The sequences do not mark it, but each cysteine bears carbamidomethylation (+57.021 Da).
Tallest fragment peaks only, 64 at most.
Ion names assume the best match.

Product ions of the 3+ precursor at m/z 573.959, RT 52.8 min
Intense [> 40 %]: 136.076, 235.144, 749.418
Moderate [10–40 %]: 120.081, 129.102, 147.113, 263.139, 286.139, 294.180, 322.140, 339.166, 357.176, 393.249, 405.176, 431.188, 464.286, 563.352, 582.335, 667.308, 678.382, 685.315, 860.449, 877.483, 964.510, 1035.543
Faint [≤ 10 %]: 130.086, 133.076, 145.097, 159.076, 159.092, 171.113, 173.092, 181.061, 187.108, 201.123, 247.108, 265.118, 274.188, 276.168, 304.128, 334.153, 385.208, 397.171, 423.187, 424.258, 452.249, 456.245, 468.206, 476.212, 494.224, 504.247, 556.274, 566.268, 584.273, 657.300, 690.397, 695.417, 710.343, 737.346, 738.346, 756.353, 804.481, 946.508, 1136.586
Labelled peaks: F immonium at 120.081; y1-18 at 129.102; y1-17 at 130.086; Y immonium at 136.076; int TA-28 at 145.097; y1 at 147.113; int TG at 159.076; int VA at 171.113; int TA at 173.092; int VT at 201.123; a2 at 235.144; int YT-18 at 247.108; b2 at 263.139; int YT at 265.118; y2-18 at 276.168; int ADV at 286.139; y2 at 294.180; int TGY-18 at 304.128; int TGY at 322.140; int ADVA at 357.176; int DVAV at 385.208; y3 at 393.249; int TGYT at 423.187; y4 at 464.286; a5 at 556.274; y5 at 563.352; b5-18 at 566.268; b5 at 584.273; b6-18 at 667.308; y6 at 678.382; b6 at 685.315; b7-18 at 738.346; y7 at 749.418; b7 at 756.353; y8-17 at 860.449; y8 at 877.483; y9-18 at 946.508; y9 at 964.510; y10 at 1035.543; y11 at 1136.586
Shortlist:
  YVTGYTASQADVAVFK, 0.99
Modifications: none; Calculated monoisotopic mass: 1718.8516 Da; Matched intensity: 82%; Bond coverage: 12 of 15; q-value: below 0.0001; Precursor neutral mass: 1718.855 Da; Order not fixed by the main ion series: Y1-V2, T3-Y5

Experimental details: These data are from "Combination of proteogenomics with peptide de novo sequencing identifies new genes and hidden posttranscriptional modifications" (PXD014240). Derived from Sordaria macrospora. Sample details: strain: R19027 (wild type); genotype: wild type; genome: PRJNA391581; material: mycelium; time: 7 days; medium: BMM liquid medium; method: trypsin digestion, pH 8. Peptides were generated by digestion with trypsin.